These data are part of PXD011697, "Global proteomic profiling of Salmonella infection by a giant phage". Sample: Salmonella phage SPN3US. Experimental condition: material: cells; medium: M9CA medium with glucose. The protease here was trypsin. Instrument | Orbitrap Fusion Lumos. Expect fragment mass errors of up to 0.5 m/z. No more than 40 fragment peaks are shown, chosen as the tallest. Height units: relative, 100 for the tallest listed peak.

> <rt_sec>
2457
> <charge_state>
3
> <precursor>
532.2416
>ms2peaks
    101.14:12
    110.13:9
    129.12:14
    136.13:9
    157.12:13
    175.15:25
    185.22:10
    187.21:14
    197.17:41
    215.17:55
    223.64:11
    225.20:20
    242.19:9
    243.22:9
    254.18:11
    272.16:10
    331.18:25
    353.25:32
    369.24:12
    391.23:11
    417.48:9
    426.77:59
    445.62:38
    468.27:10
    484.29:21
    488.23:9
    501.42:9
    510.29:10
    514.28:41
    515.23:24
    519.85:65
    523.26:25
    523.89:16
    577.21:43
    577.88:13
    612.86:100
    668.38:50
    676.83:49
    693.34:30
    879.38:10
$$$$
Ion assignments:
ion	m/z
y11²⁺	612.86
y9²⁺	519.85
y7²⁺	426.77
a2	215.17
y12²⁺	676.83
y10²⁺	577.21
b3-H2O	353.25
y2	331.18
y1	175.15
y8²⁺	484.29
b2-H2O	225.20
y1-H2O	157.12
y6²⁺	391.23
y3²⁺	223.64
immonium Y	136.13
Match: ELQADADAYGDDRR (99%)
Share of listed intensity explained: 55%; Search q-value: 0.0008; Neutral mass: 1593.703 Da; Order taken from the database: E1-L2, Y9-D11